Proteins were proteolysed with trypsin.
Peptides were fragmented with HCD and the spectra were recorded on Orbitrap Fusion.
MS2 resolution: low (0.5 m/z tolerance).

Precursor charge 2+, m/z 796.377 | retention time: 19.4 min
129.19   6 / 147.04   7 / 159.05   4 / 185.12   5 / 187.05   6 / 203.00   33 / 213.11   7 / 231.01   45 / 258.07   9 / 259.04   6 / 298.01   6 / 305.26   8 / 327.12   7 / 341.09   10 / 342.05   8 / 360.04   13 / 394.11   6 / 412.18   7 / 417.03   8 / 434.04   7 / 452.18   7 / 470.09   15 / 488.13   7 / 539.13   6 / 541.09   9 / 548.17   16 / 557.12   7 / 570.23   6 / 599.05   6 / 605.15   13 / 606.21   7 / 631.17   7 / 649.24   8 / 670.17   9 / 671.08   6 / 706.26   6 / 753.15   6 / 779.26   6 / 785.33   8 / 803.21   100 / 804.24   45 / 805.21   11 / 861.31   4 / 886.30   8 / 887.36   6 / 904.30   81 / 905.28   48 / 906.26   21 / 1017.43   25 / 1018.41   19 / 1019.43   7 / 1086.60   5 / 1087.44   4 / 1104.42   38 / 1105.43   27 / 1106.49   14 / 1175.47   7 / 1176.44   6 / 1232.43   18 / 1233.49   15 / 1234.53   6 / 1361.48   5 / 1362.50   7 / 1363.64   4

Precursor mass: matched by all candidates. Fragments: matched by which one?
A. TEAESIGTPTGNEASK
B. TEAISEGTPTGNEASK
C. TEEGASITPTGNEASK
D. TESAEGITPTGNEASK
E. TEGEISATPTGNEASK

TEEGASITPTGNEASK, option C.

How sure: 0.99
Annotation: 147.04 = y1 | 305.26 = y3 | 434.04 = y4 | 548.17 = y5 | 605.15 = y6 | 706.26 = y7 | 803.21 = y8 | 904.30 = y9 | 1017.43 = y10 | 1104.42 = y11 | 1175.47 = y12 | 1232.43 = y13 | 1361.48 = y14 | 231.01 = b2 | 360.04 = b3 | 417.03 = b4 | 488.13 = b5 | 886.30 = b9 | 785.33 = y8-H2O | 213.11 = b2-H2O | 470.09 = b5-H2O | 557.12 = b6-H2O | 670.17 = b7-H2O | 203.00 = a2 | 606.21 = y6 M+1 | 804.24 = y8 M+1 | 905.28 = y9 M+1 | 1018.41 = y10 M+1 | 1105.43 = y11 M+1 | 1176.44 = y12 M+1 | 1233.49 = y13 M+1